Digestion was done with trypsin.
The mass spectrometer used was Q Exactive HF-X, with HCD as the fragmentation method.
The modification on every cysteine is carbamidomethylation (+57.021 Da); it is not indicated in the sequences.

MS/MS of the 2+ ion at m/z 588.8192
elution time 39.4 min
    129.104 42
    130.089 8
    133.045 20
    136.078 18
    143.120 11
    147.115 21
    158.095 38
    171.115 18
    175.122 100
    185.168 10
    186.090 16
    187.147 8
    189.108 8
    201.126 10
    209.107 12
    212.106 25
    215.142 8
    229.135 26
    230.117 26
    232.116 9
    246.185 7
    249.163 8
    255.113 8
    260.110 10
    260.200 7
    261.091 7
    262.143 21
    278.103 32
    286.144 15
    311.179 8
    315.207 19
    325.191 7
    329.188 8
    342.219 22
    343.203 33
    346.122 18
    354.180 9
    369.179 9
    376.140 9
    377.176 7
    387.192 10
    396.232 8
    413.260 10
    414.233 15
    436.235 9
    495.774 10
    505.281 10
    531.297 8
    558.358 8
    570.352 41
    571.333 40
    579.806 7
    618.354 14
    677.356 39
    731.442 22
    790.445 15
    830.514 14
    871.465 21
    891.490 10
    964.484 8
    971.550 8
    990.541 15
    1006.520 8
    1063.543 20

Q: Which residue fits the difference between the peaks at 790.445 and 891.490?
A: Observed difference: 101.045. Matching residue: threonine (T). Residue mass: 101.048.

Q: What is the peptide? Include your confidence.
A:
* LGDTLGDASTKV	secure

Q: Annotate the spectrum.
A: {"y7": 677.356, "y11": 1063.543, "b2": 171.115, "y8": 790.445, "b3": 286.144, "a2": 143.120, "b4": 387.192, "y9": 891.490, "b4-H2O": 369.179, "y10": 1006.520, "y2": 246.185}

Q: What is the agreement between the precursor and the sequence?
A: The mass error is +17.4 ppm, as the calculated m/z is 588.8090.

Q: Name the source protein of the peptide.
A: DUF3533 domain-containing protein (CNY62_10270, A0A291C051, Brochothrix thermosphacta), residues 702 to 713; the same sequence is also encoded elsewhere (other genes: 1).

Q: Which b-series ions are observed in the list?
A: b2, b3 and b4.

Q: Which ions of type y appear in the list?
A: y2, y7, y8, y9, y10 and y11.